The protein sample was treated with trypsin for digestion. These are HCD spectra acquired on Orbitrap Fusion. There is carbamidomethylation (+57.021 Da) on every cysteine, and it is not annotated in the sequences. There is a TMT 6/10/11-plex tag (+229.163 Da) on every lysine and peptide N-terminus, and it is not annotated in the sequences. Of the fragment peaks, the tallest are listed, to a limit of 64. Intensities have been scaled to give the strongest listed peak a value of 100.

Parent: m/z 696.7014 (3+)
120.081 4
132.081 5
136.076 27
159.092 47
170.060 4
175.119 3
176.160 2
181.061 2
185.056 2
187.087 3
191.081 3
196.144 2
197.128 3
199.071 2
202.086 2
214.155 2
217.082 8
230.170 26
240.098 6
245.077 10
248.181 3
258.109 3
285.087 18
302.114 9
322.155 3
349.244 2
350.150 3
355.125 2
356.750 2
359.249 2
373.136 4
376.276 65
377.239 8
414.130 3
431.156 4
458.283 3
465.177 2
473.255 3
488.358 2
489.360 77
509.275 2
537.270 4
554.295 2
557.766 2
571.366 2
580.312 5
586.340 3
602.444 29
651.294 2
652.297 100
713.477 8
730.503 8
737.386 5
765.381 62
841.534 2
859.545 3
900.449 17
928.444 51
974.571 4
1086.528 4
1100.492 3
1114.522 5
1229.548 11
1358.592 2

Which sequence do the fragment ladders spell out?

From precursor m/z 696.7014 and charge 3+, the neutral mass comes to 2087.082 Da.

The y-ion series, read from the C-terminus, with a start of 19.018 (water plus a proton):
y1 376.276: +357.258 = K(+229.16)
y2 489.360: +113.084 = L/I
y3 602.444: +113.084 = L/I
y4 730.503: +128.059 = Q
y5 859.545: +129.042 = E
y6 974.571: +115.026 = D
The whole peptide (MH+) lies 1113.52 above the last y ion, matching an unassigned stretch

b series, read from the N-terminus, beginning at a proton (1.007):
b1 377.239: +376.232 = F with the terminal +229.16
b2 537.270: +160.031 = C(+57.02)
b3 652.297: +115.027 = D
b4 765.381: +113.084 = L/I
b5 928.444: +163.063 = Y
b6 1114.522: +186.078 = W
b7 1229.548: +115.026 = D
b8 1358.592: +129.044 = E

Peptide match FCDLYWDEQLLK; calc. mass 2087.080 Da. Caveat: nothing in these steps tells L from I.

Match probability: 99%
Ions assigned:
| m/z | ion |
|---|---|
| 120.081 | imm F |
| 136.076 | imm Y |
| 159.092 | imm W |
| 217.082 | internal-DE-CO |
| 230.170 | tag ion |
| 240.098 | internal-EQ-H2O |
| 245.077 | internal-DE |
| 258.109 | internal-EQ |
| 302.114 | internal-WD |
| 322.155 | internal-YW-CO |
| 349.244 | a1 |
| 350.150 | internal-YW |
| 355.125 | internal-DEQ-H2O |
| 359.249 | y1-NH3 |
| 373.136 | internal-DEQ |
| 376.276 | y1 |
| 377.239 | b1 |
| 431.156 | internal-WDE |
| 465.177 | internal-YWD |
| 489.360 | y2 |
| 509.275 | a2 |
| 537.270 | b2 |
| 602.444 | y3 |
| 652.297 | b3 |
| 713.477 | y4-NH3 |
| 730.503 | y4 |
| 737.386 | a4 |
| 765.381 | b4 |
| 841.534 | y5-H2O |
| 859.545 | y5 |
| 900.449 | a5 |
| 928.444 | b5 |
| 974.571 | y6 |
| 1086.528 | a6 |
| 1114.522 | b6 |
| 1229.548 | b7 |
| 1358.592 | b8 |